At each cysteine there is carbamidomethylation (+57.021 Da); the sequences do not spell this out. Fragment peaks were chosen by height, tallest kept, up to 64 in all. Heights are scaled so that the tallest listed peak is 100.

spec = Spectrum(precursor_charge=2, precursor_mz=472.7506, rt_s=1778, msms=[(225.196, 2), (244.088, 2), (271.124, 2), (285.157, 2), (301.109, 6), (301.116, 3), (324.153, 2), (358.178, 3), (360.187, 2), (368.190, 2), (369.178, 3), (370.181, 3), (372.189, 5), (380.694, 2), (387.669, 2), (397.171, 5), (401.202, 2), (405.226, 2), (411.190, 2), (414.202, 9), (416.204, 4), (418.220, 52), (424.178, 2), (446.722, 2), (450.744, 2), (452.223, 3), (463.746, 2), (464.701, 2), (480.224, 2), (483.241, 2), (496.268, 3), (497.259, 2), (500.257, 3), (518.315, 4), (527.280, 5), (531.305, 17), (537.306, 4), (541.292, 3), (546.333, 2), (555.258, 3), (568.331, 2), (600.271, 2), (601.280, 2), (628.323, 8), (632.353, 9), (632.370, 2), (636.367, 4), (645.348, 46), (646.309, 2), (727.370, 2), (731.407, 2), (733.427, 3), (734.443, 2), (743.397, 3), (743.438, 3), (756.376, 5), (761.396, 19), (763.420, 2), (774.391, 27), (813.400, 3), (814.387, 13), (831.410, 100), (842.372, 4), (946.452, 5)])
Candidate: LGENIWGR, 0.99
Mods: none
Formula: C42H65N13O12
Theoretical neutral mass: 943.4876 Da
Matched intensity: 66%
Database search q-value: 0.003
Source protein: Small ribosomal subunit protein uS4 (rpsD, Q57DS5)
Location: 15-22
Order taken from the database: W6-R8
Fragment ions:
y3: 418.220
y4: 531.305
y5: 645.348
y6: 774.391
y7: 831.410
y7++: 416.204
b4: 414.202
b5: 527.280
y5-NH3: 628.323
y6-H2O: 756.376
y7-H2O: 813.400
y7-NH3: 814.387
b4-NH3: 397.171
precursor-H2O++: 463.746
int(GEN): 301.116

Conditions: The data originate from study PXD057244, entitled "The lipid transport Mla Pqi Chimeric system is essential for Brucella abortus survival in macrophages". Organism(s): Brucella abortus. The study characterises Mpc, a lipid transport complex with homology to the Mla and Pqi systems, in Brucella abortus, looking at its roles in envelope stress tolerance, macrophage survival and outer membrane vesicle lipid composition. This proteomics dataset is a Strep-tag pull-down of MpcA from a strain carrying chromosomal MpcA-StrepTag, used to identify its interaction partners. The peptides result from digestion with trypsin. For these measurements the instrument was timsTOF Pro.